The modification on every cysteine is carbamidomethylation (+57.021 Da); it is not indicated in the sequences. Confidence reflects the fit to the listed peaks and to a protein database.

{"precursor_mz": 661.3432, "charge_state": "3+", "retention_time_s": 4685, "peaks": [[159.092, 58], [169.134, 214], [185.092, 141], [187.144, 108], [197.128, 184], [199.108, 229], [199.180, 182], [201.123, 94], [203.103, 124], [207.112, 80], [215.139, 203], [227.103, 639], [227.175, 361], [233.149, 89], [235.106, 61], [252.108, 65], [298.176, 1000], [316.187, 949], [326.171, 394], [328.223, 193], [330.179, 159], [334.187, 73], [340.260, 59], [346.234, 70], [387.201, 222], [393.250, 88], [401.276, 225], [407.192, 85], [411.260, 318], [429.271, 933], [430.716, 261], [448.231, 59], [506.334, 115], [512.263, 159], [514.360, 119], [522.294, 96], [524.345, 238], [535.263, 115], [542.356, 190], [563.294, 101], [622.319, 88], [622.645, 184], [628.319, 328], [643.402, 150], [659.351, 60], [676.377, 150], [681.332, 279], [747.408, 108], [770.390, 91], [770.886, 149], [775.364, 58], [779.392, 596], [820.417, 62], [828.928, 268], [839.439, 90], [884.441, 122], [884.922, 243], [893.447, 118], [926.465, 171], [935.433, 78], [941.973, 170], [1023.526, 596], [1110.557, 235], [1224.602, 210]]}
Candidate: VPEVPVHNSPSYIRPSGF
Conf.: almost certain, 99%
Next best: none
PTMs: none | Chemical formula: C91H136N24O26 | Calculated mass: 1981.0058 Da | Error: +1.0 ppm | Bonds covered: 14 of 17 | Protein match: Pyruvate carboxylase (NEMVEDRAFT_v1g178585, A7RIZ1) | Order not fixed by the main ion series: P15-F18
Marked peaks: 169.134 is a2, 185.092 is internal SP, 197.128 is b2, 199.108 is internal PE-CO, 227.103 is internal PE, 252.108 is internal HN, 298.176 is a3, 326.171 is b3, 330.179 is y6-NH3 2+, 334.187 is internal PVH, 407.192 is y4, 448.231 is internal PVHN, 512.263 is y9 2+, 522.294 is b5, 535.263 is internal PVHNS, 563.294 is y5, 628.319 is y17 3+, 659.351 is y6-NH3, 676.377 is y6, 681.332 is y12 2+, 770.390 is y14-H2O 2+, 770.886 is y14-NH3 2+, 779.392 is y14 2+, 820.417 is y15-NH3 2+, 828.928 is y15 2+, 839.439 is y7, 884.441 is y16-H2O 2+, 893.447 is y16 2+, 926.465 is y8, 941.973 is y17 2+, 1023.526 is y9, 1110.557 is y10, 1224.602 is y11

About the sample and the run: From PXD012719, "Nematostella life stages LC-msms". The sample comes from Nematostella vectensis. The study compares proteomes, especially toxin abundances, across life stages of the sea anemone Nematostella vectensis. Unfertilized eggs (4 replicates) were re-run separately from other stages to avoid carry-over of abundant adult toxins, and one adult female sample was re-run for comparability with the earlier dataset. Digestion: trypsin. Measured on Q Exactive (HCD).